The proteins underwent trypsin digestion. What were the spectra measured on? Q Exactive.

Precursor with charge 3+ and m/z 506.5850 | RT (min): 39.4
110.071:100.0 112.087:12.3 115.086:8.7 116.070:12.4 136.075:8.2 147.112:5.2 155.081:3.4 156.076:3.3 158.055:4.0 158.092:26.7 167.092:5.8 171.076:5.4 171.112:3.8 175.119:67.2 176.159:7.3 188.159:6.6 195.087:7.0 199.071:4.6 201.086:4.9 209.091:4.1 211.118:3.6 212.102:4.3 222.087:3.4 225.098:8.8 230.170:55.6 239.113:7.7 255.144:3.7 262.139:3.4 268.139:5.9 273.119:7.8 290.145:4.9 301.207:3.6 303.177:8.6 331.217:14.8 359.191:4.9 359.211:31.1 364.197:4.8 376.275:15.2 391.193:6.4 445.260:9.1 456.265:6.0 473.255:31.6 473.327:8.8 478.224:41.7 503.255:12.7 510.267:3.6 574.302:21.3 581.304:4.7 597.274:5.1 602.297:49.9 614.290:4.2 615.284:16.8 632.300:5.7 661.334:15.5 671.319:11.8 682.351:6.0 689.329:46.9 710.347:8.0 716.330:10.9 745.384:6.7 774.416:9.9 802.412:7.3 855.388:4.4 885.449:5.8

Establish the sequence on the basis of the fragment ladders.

A precursor at m/z 506.5850 with charge 3+ means a neutral mass of 1516.733 Da.

Beginning at water plus a proton (19.018), read the y ions from the C-terminus:
y1 175.119: +156.101 = R
y2 290.145: +115.026 = D
y3 391.193: +101.048 = T
y4 478.224: +87.031 = S
y5 615.284: +137.060 = H
y6 716.330: +101.046 = T
What remains between the final y ion and the whole peptide (MH+)? 801.41 = a gap, left open

b series (read from the N-terminus; start 1.007, a proton):
b1 359.211: +358.204 = E with the terminal +229.16
b2 473.255: +114.044 = N
b3 602.297: +129.042 = E
b4 689.329: +87.032 = S
b5 802.412: +113.083 = L/I

The matching peptide is [TMT6plex]-ENESLTHSTDR; 1516.732 Da is its calculated mass. Telling L from I takes more than these masses.

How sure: near certain
Ions assigned: 110.071 = imm H, 112.087 = imm R-17, 158.092 = y1-17, 175.119 = y1, 211.118 = int TH-28, 225.098 = int HS, 230.170 = intact tag, 239.113 = int TH, 273.119 = y2-17, 290.145 = y2, 331.217 = a1, 359.211 = b1, 391.193 = y3, 445.260 = a2, 473.255 = b2, 478.224 = y4, 574.302 = a3, 597.274 = y5-18, 602.297 = b3, 615.284 = y5, 661.334 = a4, 671.319 = b4-18, 689.329 = b4, 716.330 = y6, 774.416 = a5, 802.412 = b5, 885.449 = b6-18